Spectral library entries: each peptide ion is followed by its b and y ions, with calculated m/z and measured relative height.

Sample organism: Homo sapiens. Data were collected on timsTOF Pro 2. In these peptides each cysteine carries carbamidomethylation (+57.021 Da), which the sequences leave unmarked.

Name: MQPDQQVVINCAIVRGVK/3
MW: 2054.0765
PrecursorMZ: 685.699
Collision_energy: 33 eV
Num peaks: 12
614.863 20 y11^2+
664.398 33 y12^2+
742.493 14 y7
792.456 25 y14^2+
827.372 6 b7
849.970 34 y15^2+
898.496 100 y16^2+
902.524 15 y8
926.440 15 b8
962.525 25 y17^2+
1016.567 26 y9
1228.719 13 y11

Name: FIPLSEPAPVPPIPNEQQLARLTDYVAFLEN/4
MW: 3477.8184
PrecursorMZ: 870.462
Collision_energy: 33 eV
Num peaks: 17
261.160 97 b2
262.103 88 y2
375.187 66 y3
522.256 81 y4
558.329 79 b5
593.293 68 y5
687.371 63 b6
692.361 38 y6
855.461 35 b8
955.486 100 y16^2+
1051.582 70 b10
1061.034 64 y18^2+
1071.499 57 y9
1166.103 20 y20^2+
1214.629 98 y21^2+
1312.708 62 b24^2+
1479.292 30 b27^2+

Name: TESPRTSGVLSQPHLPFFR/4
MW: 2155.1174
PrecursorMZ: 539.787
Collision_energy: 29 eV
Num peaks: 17
231.098 48 b2
318.130 43 b3
408.729 39 y6^2+
457.256 100 y7^2+
469.256 18 y3
564.801 80 y9^2+
566.309 85 y4
621.343 13 y10^2+
679.393 37 y5
759.363 29 b7
816.385 37 b8
816.452 26 y6
844.442 36 b16^2+
913.504 25 y7
915.453 22 b9
1028.537 51 b10
1041.563 34 y8

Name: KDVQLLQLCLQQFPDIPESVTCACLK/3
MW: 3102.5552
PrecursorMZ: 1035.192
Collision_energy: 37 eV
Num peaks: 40
343.198 76 b3
471.256 56 b4
491.265 13 y4
582.773 61 y10^2+
584.340 55 b5
651.295 58 y5
670.374 27 b11^2+
697.424 100 b6
734.403 60 b12^2+
745.355 74 y13^2+
752.343 60 y6
807.937 100 b13^2+
818.889 66 y14^2+
825.483 59 b7
851.411 38 y7
882.918 67 y15^2+
913.977 77 b15^2+
938.443 24 y8
938.567 28 b8
970.519 70 b16^2+
1003.490 77 y17^2+
1067.486 30 y9
1083.505 42 y18^2+
1083.567 42 b18^2+
1140.047 49 y19^2+
1164.539 32 y10
1176.617 33 b20^2+
1204.076 52 y20^2+
1211.682 6 b10
1227.141 33 b21^2+
1277.623 33 y11
1307.156 66 b22^2+
1317.160 51 y22^2+
1339.740 30 b11
1392.650 13 y12
1467.799 17 b12
1479.232 35 b25^2+
1489.703 50 y13
1614.867 36 b13
1636.771 6 y14